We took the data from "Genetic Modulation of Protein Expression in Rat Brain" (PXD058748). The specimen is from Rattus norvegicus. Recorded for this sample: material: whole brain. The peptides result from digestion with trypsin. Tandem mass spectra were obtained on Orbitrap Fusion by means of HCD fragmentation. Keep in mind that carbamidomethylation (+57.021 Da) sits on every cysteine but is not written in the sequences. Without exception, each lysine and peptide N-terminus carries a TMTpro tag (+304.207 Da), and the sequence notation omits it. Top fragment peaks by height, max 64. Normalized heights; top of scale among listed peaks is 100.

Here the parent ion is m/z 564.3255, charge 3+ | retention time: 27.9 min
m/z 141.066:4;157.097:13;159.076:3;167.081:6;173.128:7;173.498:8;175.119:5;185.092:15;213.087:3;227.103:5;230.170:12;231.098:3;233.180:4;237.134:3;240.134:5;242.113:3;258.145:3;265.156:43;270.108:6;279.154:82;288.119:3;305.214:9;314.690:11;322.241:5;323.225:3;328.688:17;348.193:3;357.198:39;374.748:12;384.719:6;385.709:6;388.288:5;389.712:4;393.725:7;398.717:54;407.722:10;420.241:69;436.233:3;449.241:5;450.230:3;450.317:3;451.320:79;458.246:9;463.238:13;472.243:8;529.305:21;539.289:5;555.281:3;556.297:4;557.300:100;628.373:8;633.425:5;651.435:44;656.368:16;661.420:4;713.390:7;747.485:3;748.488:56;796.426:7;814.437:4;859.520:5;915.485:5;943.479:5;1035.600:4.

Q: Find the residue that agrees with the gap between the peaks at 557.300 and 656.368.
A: The two peaks differ by 99.068; this matches valine (V), residue mass 99.068.

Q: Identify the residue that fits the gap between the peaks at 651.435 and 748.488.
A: The two peaks differ by 97.053; this matches proline (P), residue mass 97.053.

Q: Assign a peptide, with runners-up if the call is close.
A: DHVGTEPSIK (0.99)

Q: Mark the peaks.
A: 141.066 = internal GT-H2O; 157.097 = internal VG; 159.076 = internal GT; 167.081 = internal PS-H2O; 185.092 = internal PS; 213.087 = internal TE-H2O; 227.103 = internal EP; 231.098 = internal TE; 237.134 = internal HV; 240.134 = internal VGT-H2O; 258.145 = internal VGT; 270.108 = internal GTE-H2O; 279.154 = b2++; 288.119 = internal GTE; 305.214 = intact tag; 328.688 = b3++; 348.193 = b4-H2O++; 357.198 = b4++; 374.748 = y4++; 398.717 = b5-H2O++; 407.722 = b5++; 420.241 = b1+; 451.320 = y1+; 463.238 = b6-H2O++; 472.243 = b6++; 529.305 = a2+; 539.289 = b2-H2O+; 555.281 = b8-H2O++; 557.300 = b2+; 628.373 = a3+; 633.425 = y3-H2O+; 651.435 = y3+; 656.368 = b3+; 713.390 = b4+; 748.488 = y4+; 796.426 = b5-H2O+; 814.437 = b5+; 859.520 = y5-H2O+; 915.485 = a6+; 943.479 = b6+; 1035.600 = y7+